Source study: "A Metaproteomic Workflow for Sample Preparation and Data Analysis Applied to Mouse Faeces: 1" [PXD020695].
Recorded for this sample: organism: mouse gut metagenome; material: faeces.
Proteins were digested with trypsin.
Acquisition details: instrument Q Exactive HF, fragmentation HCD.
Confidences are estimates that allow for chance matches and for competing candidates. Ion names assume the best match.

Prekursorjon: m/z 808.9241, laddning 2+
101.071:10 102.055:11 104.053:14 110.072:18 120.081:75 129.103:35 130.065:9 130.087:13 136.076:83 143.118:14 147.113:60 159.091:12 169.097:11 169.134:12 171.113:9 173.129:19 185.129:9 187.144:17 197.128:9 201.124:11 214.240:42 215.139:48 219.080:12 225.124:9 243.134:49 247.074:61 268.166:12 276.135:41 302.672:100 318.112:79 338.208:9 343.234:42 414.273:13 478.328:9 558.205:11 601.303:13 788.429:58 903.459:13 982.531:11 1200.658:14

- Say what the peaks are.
  y(1) at 147.113, y(3) at 343.234, y(4) at 414.273, y(7) at 788.429, y(8) at 903.459, y(11) at 1200.658, b(2) at 247.074, b(3) at 318.112, b(6) at 601.303, y(1)-H2O at 129.103, y(1)-NH3 at 130.087, a(2) at 219.080, internal-AV-CO at 143.118, internal-AP at 169.097, internal-PV-CO at 169.134, internal-AV at 171.113, internal-AL at 185.129, internal-PV at 197.128, internal-APV at 268.166, imm(M) at 104.053, imm(Y) at 136.076

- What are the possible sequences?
  DMAVALLDPNYAPVK (prob. 99%)

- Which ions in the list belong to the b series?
  b2, b3 and b6.

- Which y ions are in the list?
  y1, y3, y4, y7, y8 and y11.

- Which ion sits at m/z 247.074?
  For m/z 247.074, the assignment is b(2): the first 2 residues (DM), charge 1+.

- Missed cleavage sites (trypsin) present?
  There are none.